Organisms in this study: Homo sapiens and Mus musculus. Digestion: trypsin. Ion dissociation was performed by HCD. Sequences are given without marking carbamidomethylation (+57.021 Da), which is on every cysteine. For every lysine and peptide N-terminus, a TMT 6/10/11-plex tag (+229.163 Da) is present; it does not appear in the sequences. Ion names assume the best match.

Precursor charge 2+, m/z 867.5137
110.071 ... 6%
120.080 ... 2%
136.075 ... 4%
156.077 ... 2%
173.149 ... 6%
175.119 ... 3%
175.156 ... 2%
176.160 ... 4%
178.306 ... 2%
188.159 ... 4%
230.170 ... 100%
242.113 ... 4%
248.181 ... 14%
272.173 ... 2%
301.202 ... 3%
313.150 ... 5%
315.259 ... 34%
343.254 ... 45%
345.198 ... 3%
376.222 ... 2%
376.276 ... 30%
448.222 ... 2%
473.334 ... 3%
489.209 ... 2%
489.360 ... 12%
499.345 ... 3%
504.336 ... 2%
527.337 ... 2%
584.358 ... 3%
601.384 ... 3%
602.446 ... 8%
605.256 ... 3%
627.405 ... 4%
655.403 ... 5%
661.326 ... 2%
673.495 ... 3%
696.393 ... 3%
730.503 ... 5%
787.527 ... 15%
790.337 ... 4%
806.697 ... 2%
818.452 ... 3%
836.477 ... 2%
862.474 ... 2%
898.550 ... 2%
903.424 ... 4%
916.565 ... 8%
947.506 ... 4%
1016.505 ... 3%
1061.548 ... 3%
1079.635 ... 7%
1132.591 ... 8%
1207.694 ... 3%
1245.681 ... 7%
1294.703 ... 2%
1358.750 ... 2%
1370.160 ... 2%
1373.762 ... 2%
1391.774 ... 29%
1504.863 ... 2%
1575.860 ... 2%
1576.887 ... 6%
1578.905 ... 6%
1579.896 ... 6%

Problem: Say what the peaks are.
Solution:
  376.276 y1 +K
  489.360 y2 +I
  602.446 y3 +L
  730.503 y5 +GA
  787.527 y6 +G
  916.565 y7 +E
  1079.635 y8 +Y
  1207.694 y10 +GA
  1294.703 y11 +S
  1391.774 y12 +P
  696.393 y12^2
  343.254 b1 +L
  527.337 b3 +PS
  584.358 b4 +G
  655.403 b5 +A
  818.452 b6 +Y
  947.506 b7 +E
  1061.548 b9 +GG
  1132.591 b10 +A
  1245.681 b11 +L
  1358.750 b12 +I
  898.550 y7-H2O
  1373.762 y12-H2O
  315.259 a1
  499.345 a3
  627.405 a5
  242.113 internal PSG
  313.150 internal PSGA
  605.256 internal PSGAYE
  136.075 imm Y
  230.170 cleaved tag

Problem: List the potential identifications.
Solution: LPSGAYEGGALIK
Chance of being right: 99%

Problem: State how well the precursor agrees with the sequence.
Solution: m/z (calc) = 867.5137; error = 0.0 ppm.

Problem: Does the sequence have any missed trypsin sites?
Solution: No, none.